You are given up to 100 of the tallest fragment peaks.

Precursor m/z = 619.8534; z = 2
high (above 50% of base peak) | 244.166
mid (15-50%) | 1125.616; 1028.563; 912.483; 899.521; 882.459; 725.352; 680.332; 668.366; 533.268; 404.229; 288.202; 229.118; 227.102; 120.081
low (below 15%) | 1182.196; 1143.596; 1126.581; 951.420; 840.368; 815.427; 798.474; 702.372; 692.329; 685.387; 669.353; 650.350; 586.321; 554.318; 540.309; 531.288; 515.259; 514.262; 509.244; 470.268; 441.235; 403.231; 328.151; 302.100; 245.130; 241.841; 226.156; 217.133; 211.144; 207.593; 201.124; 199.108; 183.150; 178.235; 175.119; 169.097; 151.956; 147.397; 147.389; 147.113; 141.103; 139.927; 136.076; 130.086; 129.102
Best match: IPETLVNIDPK, 0.99
Mods: none; Molecular formula: C56H95N13O18; Monoisotopic mass: 1237.6918 Da; Cleavages seen: 8 of 10; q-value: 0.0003; From protein: Coiled-coil domain-containing protein 186 (LOC113492347, A0A7E5VBF5); Position in protein: 201-211; Organism: Trichoplusia ni; Precursor neutral mass: 1237.692 Da; Order not fixed by the main ion series: N7-D9
Fragment ions: 244.166 = y2; 1125.616 = y10; 1028.563 = y9; 899.521 = y8; 668.366 = y6-NH3; 147.113 = y1; 685.387 = y6; 328.151 = internal-PET; 183.150 = a2; 129.102 = y1-H2O; 226.156 = y2-H2O; 441.235 = b4; 798.474 = y7; 211.144 = b2; 554.318 = b5; 586.321 = y5; 130.086 = y1-NH3

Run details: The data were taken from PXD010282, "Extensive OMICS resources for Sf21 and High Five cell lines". Species listed for the study: Spodoptera frugiperda and Trichoplusia ni. Experimental condition: strain: High Five; material: cells; extract: tryptic peptides, high pH reversed-phase prefractionated; method: MaxQuant Andromeda peak list, HCD FTMS. Protein cleavage by trypsin. Charge deconvolution was applied to those fragments whose charge was readable.